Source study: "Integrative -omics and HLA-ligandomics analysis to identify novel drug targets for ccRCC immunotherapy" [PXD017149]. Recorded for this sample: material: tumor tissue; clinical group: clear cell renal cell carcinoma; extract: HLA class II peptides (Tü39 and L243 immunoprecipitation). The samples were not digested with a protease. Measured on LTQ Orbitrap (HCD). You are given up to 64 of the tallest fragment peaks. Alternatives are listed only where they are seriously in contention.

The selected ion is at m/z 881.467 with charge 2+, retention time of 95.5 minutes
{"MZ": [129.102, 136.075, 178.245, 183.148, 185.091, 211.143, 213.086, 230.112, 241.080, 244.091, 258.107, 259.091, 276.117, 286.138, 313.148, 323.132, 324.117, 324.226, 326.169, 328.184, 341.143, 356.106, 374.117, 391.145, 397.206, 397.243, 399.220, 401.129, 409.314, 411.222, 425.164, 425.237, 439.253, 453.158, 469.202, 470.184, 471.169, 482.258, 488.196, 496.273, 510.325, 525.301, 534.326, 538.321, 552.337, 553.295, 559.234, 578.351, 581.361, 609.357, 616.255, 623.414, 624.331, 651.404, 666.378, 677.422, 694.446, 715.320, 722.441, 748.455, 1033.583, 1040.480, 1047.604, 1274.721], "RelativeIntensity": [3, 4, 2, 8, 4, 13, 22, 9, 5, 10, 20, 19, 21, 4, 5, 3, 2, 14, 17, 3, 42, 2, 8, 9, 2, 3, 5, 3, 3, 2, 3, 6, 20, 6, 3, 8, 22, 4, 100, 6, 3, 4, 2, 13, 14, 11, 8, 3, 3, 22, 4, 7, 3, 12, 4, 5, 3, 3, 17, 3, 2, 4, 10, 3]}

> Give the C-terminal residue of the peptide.
Glutamate (E).

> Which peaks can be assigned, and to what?
488.196 y_4 | 341.143 internal PDQ | 471.169 y_4-17 | 213.086 internal PD | 609.357 internal PIIDVA | 276.117 y_2 | 439.253 internal PIID | 258.107 y_2-18 | 259.091 y_2-17 | 326.169 internal PLD | 722.441 b_7 | 552.337 b_5 | 324.226 b_3 | 538.321 internal PIIDV | 211.143 b_2 | 651.404 b_6 | 553.295 internal PLDVGA | 1047.604 b_10 | 244.091 internal DQ | 391.145 y_3 | 470.184 y_4-18 | 183.148 a_2 | 559.234 y_5 | 374.117 y_3-17 | 425.237 internal PLDV | 399.220 internal IDVA | 286.138 internal DVA | 616.255 y_6 | 185.091 internal PD-28 | 1040.480 y_10 | 482.258 internal PLDVG | 715.320 y_7 | 328.184 internal IDV | 694.446 a_7 | 1274.721 b_13 | 397.206 internal APLD | 534.326 b_5-18

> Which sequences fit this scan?
LPIIDVAPLDVGAPDQE (confidence 99%)

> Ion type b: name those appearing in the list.
b2, b3, b5, b6, b7, b10 and b13.

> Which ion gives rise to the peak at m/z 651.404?
Identity of m/z 651.404: b_6 - the first 6 residues (LPIIDV), charge 1+.

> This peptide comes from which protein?
Collagen alpha-1(I) chain (COL1A1, P02452), residues 1437 to 1453.

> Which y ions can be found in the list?
y2, y3, y4, y5, y6, y7 and y10.